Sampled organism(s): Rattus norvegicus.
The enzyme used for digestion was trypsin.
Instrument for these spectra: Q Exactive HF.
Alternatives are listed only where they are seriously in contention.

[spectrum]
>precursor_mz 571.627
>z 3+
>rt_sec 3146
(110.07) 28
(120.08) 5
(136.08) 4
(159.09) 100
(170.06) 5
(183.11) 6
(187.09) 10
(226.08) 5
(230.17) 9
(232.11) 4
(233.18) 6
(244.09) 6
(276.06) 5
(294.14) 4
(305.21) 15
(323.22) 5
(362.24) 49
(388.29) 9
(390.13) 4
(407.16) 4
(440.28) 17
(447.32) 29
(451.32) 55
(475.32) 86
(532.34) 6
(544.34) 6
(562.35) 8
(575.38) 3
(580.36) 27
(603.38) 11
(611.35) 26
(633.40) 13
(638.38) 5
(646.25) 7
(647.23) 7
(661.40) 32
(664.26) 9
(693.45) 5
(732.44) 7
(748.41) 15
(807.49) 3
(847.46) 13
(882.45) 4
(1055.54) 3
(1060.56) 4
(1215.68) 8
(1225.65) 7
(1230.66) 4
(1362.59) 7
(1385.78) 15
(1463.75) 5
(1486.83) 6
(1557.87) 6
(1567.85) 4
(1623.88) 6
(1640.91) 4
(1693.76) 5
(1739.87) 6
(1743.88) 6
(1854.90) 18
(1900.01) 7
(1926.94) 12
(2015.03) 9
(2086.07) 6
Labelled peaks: {"y1 +K(tmtpro)": 451.32, "y2 +E": 580.36, "y3 +L": 693.45, "y4 +N": 807.49, "b3 +QYD": 407.16, "b5 +QE": 664.26, "y2-H2O": 562.35, "b3-NH3": 390.13, "b5-H2O": 646.25, "b5-NH3": 647.23, "Imm-Y": 136.08, "tag ion": 305.21}
Candidates, best first: {"QYDQEIENLEK(tmtpro)": "fairly confident", "QDYQEIENLEK(tmtpro)": "doubtful"}
These differ by one swap of neighbours.
Modifications: a TMTpro tag on K11
Formula: C68[13C]7H118N16[15N]2O27
Calculated mass: 1711.8589 Da
Cleavages seen: 6 of 10
From protein: STE20-like serine/threonine-protein kinase (Slk, O08815)
Residues: 872-882
Protein's organism: Rattus norvegicus
Measured neutral mass: 1711.859 Da
Order not fixed by the main ion series: Q1-D3, Q4-E5, I6-E7